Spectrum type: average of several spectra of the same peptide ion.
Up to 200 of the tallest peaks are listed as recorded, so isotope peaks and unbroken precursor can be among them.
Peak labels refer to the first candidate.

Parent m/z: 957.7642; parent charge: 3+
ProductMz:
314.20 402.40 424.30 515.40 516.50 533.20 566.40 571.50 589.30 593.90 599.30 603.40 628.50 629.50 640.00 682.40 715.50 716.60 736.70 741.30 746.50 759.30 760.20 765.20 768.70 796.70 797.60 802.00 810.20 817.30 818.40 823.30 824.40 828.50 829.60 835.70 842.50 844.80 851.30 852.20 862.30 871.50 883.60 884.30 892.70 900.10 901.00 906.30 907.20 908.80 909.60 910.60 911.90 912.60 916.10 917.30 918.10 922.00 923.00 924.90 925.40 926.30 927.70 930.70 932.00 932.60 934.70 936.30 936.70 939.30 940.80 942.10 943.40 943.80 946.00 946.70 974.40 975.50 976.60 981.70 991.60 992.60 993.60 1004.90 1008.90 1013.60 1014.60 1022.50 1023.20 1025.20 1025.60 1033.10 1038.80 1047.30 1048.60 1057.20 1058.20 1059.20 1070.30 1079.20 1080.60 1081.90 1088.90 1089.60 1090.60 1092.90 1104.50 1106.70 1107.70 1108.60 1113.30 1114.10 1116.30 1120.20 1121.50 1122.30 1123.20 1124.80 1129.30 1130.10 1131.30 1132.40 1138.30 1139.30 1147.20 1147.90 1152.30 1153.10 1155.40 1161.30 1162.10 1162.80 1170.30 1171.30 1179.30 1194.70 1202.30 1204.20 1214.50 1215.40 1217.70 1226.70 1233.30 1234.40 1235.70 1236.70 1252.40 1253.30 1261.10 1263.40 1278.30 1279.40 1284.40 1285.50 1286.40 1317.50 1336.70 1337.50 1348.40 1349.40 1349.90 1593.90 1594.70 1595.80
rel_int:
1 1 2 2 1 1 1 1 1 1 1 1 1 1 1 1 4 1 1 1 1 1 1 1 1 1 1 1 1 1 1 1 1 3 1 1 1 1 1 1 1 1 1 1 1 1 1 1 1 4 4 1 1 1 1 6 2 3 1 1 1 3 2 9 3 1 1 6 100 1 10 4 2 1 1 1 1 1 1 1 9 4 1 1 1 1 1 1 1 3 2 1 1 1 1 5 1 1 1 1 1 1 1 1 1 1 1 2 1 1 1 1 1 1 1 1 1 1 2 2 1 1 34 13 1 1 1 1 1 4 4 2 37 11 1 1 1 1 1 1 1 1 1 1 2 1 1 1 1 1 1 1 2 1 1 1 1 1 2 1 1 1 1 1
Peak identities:
715.50,y6
716.60,y6 13C
828.50,y7
829.60,y7 13C
932.00,b15-H2O++
940.80,b15++
991.60,y8
992.60,y8 13C
1057.20,y17++
1106.70,y9
1107.70,y9 13C
1161.30,y19-H2O++
1170.30,y19++
Proposed sequence: C(pyrocam)C(cam)TKPESERM(ox)PC(cam)TEDYLSLILNR (prob. 0.95)
PTMs: cyclised carbamidomethylation on C1, carbamidomethylation on C2, oxidation on M10 and carbamidomethylation on C12; Calculated monoisotopic mass: 2870.2707 Da; Protein's organism: Bos taurus; Residues whose order the peaks leave open: C1-K4, P5-E6, S7-E14, S18-R23

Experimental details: The sample comes from Bos taurus. Method used for fragmentation: CID. Expect fragment mass errors of up to 0.5 m/z.